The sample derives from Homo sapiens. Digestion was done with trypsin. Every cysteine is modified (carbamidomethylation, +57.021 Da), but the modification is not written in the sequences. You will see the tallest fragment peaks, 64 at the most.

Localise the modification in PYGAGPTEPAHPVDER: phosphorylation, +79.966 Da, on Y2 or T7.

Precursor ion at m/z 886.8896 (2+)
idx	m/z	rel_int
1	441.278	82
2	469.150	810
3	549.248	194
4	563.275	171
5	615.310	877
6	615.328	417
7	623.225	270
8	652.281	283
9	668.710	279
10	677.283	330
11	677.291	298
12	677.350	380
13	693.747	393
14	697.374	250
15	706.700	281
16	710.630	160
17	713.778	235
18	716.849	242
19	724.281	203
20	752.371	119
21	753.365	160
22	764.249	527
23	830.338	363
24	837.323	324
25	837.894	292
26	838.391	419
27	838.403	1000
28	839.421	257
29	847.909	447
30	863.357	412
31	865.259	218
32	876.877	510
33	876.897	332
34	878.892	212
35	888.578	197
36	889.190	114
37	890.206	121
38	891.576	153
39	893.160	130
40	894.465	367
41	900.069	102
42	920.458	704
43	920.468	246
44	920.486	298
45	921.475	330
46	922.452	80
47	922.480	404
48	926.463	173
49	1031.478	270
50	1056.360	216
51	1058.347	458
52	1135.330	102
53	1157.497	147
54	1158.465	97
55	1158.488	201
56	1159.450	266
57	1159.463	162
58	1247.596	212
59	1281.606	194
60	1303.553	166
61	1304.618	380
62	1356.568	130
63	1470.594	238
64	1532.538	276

The fragment evidence, b4 at 469.150, b6 at 623.225 and y12 at 1304.618, agrees with Y2 but not with T7. Modification site Y2, peptide PY[+79.9663]GAGPTEPAHPVDER.

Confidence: almost certain, 99%
Identified fragments:
- y5, 615.310
- b4, 469.150
- y8, 920.458
- p-98^2 iso1, 838.391
- y12, 1304.618
- p-98^2, 837.894
- b6, 623.225
- y9-18, 1031.478
- y14^2, 716.849
- y11, 1247.596
- b7, 724.281
- y6, 752.371
- b11, 1158.465